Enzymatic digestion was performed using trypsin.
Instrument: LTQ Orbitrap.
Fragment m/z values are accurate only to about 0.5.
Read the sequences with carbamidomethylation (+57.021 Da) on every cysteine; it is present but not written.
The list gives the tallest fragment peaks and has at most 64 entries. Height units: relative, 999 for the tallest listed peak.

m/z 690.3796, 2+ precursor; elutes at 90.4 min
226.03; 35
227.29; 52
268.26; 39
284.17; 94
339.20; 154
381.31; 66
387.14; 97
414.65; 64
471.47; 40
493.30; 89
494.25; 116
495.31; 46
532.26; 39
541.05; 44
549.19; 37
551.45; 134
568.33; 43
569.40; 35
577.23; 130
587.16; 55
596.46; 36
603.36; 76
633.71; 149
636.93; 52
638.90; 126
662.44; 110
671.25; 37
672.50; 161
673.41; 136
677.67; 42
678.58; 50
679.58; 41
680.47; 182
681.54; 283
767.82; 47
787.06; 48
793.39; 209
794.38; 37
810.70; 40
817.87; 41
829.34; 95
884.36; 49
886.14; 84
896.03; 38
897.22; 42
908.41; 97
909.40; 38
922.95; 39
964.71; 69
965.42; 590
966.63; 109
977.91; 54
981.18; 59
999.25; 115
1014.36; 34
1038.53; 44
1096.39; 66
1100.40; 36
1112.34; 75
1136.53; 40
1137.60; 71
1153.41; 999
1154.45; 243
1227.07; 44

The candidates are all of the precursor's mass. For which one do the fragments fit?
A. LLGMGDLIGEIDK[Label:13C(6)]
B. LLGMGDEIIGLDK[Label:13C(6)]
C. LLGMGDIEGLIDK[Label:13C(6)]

Answer: C
Looking at matched b and y ions, we get 16 for A, 17 for B and 20 for C.

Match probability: 99%
Explained peaks: y11 = 1153.41; y9 = 965.42; precursor-18^2+ = 681.54; y11 13C = 1154.45; y7 = 793.39; y6 = 680.47; y12^2+ = 633.71; y5 = 551.45; y11^2+ = 577.23; y4 = 494.25; b10 = 999.25; y6-18 = 662.44; a4 = 387.14; y8 = 908.41; b8 = 829.34; b3 = 284.17; b9 = 886.14; b11 = 1112.34; y3 = 381.31; y10 = 1096.39; b6 = 587.16; b2 = 227.29; y4 13C = 495.31; y11-17 = 1136.53; y2 = 268.26; y8 13C = 909.40; y7 13C = 794.38